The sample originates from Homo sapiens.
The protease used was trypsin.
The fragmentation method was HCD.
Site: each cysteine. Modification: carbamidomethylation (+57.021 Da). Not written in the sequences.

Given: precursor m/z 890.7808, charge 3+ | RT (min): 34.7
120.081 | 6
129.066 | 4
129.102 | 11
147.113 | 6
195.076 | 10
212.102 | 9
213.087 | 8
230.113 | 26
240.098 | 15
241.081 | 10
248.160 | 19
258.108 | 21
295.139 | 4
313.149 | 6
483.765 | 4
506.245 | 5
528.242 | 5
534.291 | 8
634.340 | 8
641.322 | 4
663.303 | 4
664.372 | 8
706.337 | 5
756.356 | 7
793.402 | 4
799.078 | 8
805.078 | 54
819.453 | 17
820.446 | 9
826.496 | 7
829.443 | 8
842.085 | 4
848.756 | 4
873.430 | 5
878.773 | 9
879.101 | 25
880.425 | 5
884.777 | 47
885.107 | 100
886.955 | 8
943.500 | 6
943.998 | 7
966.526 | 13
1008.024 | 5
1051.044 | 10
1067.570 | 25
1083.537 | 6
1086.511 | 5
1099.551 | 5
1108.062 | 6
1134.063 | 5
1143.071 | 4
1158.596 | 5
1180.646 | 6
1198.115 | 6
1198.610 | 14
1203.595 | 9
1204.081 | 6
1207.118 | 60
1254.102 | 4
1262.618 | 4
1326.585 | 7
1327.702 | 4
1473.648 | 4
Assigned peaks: y1 147.113, y2 248.160, y4 506.245, y5 634.340, y7 819.453, y8 966.526, y8++ 483.765, y9 1067.570, y9++ 534.291, y10 1180.646, y11++ 664.372, y14++ 829.443, y15++ 886.955, y16++ 943.500, y18++ 1051.044, y19++ 1108.062, y20++ 1158.596, y21++ 1207.118, y21+++ 805.078, b2 258.108, b22++ 1262.618, y1-H2O 129.102, y14-H2O++ 820.446, y19-NH3++ 1099.551, y21-H2O++ 1198.115, y21-NH3++ 1198.610, b2-H2O 240.098, b2-NH3 241.081, b8-H2O 880.425, b12-NH3 1326.585, b12-H2O++ 663.303, b13-NH3 1473.648, b22-NH3++ 1254.102, a2 230.113, precursor-H2O+++ 884.777, precursor-NH3+++ 885.107, internal PTN-H2O 295.139, internal PTN 313.149, internal PTNSQ 528.242, internal PTNSQI 641.322, imm(F) 120.081, y16++ iso1 943.998
Assignment: QEPTNSQIDKSDFITFGKKEETK 99%
Chemical formula: C116H184N30O42 | Calculated mass: 2669.3184 Da | Precursor error: +0.8 ppm | Explained intensity: 80% | Cleavages seen: 16 of 22 | Order taken from the database: Q1-E2, S6-Q7, K10-D12, G17-K18